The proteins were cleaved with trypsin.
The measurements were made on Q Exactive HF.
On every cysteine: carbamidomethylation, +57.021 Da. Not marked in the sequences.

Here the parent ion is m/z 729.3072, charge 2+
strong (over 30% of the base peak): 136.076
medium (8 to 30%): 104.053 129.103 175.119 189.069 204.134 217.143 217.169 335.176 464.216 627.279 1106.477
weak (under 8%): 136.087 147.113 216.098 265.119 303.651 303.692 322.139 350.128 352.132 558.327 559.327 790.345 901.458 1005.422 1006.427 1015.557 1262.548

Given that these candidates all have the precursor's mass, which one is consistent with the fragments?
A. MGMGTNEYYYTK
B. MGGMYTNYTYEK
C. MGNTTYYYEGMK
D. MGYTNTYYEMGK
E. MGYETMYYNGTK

Option: D; peptide: MGYTNTYYEMGK.

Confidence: 99%
Explained peaks:
136.076: Y immonium
129.103: y1-H2O
627.279: y5
335.176: y3
104.053: M immonium
204.134: y2
1106.477: y9
464.216: y4
189.069: b2
1006.427: y8 iso1
790.345: y6
265.119: int(YT)
1005.422: y8
147.113: y1
352.132: b3
216.098: int(TN)
322.139: int(GYT)